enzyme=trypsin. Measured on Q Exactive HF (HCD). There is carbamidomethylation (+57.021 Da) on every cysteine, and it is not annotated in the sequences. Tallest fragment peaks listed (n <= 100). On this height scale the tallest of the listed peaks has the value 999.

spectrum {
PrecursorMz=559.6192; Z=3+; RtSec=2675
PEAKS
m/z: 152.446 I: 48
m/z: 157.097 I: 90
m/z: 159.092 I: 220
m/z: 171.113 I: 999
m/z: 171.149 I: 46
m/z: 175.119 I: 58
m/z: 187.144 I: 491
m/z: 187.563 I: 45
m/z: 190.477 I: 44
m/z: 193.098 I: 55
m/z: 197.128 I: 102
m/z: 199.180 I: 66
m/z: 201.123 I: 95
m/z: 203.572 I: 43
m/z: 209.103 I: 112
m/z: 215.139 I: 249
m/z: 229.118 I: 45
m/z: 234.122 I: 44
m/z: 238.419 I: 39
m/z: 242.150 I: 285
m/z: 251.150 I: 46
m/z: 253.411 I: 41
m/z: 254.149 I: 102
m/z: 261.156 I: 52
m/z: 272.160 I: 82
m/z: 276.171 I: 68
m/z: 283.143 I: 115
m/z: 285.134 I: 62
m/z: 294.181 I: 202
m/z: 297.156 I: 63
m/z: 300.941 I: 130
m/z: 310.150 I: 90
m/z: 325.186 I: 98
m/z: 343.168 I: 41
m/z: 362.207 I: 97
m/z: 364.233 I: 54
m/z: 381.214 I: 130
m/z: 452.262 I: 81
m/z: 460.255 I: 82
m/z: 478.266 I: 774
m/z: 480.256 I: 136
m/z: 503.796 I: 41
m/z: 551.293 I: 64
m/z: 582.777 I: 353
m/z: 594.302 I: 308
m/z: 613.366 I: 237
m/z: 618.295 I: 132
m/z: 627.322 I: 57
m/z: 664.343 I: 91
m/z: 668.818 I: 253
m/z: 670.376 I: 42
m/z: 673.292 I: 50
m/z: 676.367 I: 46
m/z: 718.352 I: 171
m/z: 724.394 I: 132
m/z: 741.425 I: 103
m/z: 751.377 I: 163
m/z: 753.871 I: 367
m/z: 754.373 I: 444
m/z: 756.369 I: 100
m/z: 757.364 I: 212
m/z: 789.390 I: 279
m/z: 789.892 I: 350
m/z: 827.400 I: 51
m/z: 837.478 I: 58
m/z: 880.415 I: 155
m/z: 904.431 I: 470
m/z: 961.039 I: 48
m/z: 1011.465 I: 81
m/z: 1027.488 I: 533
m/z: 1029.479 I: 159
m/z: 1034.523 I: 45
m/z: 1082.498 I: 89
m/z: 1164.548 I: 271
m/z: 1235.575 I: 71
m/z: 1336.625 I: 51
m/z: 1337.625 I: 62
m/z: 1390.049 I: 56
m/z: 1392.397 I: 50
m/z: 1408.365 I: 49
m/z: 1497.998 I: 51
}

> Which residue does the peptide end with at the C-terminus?
That is lysine (K).

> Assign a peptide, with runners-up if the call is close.
VAAVTAHFESWPSFK
Confidence in the match: very strong
Other contenders: n/a

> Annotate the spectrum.
159.092: imm W, 171.113: b2, 201.123: int. VT, 209.103: int. AH, 242.150: b3, 254.149: int. AVT-H2O, 272.160: int. AVT, 276.171: y2-H2O, 285.134: int. HF, 294.181: y2, 310.150: int. TAH, 381.214: y3, 460.255: y4-H2O, 478.266: y4, 582.777: y9++, 618.295: y10++, 664.343: y5, 668.818: y11++, 718.352: y12++, 751.377: y6, 753.871: y13++, 754.373: y13++ 13C, 789.390: y14++, 789.892: y14++ 13C, 880.415: y7, 1027.488: y8, 1164.548: y9, 1235.575: y10, 1336.625: y11, 1337.625: y11 13C

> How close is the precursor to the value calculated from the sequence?
theoretical_mz=559.6192; error=0.0 ppm.